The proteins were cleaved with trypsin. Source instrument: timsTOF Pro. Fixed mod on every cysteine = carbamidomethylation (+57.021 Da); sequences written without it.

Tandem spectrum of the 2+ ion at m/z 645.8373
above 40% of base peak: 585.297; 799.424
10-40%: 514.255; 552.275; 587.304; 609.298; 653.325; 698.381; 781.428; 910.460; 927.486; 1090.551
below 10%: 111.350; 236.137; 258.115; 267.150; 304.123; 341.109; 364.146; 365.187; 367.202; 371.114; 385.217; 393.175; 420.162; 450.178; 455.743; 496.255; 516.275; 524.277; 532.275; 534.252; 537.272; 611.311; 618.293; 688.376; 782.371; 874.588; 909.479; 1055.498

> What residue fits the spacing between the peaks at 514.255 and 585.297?
The peaks are 71.042 apart, matching alanine (A) with residue mass 71.037.

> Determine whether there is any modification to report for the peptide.
No reportable modification.

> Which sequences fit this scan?
SLYQTIAEHTK
Confidence in the match: 99%
Other possibilities: none in contention

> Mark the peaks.
y(3)+ at 385.217, internal YQT at 393.175, y(4)-H2O+ at 496.255, y(4)+ at 514.255, y(5)+ at 585.297, y(6)+ at 698.381, y(7)+ at 799.424, y(8)-H2O+ at 909.479, y(8)-NH3+ at 910.460, y(8)+ at 927.486, y(9)+ at 1090.551

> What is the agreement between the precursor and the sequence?
Since the calculated m/z is 645.8381, the error works out to -1.2 ppm.

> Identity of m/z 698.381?
What appears at m/z 698.381 is y(6)+, namely the last 6 residues (IAEHTK), charge 1+.

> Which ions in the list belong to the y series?
y3, y4, y5, y6, y7, y8 and y9.

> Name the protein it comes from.
Annexin (LOC113077386, A0A6P6NAM1, Carassius auratus), residues 312 to 322 (other genes whose proteins hold it: 34).